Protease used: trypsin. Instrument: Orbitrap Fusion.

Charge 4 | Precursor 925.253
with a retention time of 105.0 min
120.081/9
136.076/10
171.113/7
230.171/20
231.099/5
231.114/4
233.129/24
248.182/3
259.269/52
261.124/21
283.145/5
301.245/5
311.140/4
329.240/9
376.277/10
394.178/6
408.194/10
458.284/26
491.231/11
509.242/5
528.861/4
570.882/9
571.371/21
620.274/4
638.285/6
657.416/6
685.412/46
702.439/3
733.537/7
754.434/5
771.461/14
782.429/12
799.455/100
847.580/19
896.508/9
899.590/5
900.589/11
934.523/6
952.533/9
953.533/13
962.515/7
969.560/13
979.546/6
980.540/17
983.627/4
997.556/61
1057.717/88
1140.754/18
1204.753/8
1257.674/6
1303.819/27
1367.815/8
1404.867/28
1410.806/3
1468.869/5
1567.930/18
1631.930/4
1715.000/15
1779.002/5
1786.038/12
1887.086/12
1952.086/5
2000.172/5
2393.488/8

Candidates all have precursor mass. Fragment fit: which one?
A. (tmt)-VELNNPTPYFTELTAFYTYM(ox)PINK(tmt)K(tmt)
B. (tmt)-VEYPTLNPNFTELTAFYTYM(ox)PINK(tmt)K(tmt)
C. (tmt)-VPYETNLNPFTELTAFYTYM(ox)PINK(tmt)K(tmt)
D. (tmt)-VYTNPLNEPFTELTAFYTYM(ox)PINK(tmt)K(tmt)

A. Matches (b and y ions) = 17 for A, 12 for B, 11 for C and 11 for D.

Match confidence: near certain, 99%
Fragment assignments:
376.277 → y1
733.537 → y2
847.580 → y3
1057.717 → y5
1204.753 → y6
1367.815 → y7
1468.869 → y8
1631.930 → y9
1779.002 → y10
329.240 → b1
458.284 → b2
571.371 → b3
685.412 → b4
799.455 → b5
896.508 → b6
997.556 → b7
1257.674 → b9
1140.754 → y6-CH4SO
1303.819 → y7-CH4SO
1404.867 → y8-CH4SO
1567.930 → y9-CH4SO
1715.000 → y10-CH4SO
1786.038 → y11-CH4SO
1887.086 → y12-CH4SO
2000.172 → y13-CH4SO
782.429 → b5-NH3
979.546 → b7-H2O
301.245 → a1
657.416 → a4
771.461 → a5
969.560 → a7
231.099 → TE internal
233.129 → PY-CO internal
261.124 → PY internal
283.145 → YF-CO internal
311.140 → YF internal
408.194 → PYF internal
509.242 → TPYF internal
638.285 → PYFTE internal
120.081 → imm(F)
136.076 → imm(Y)
230.171 → intact tag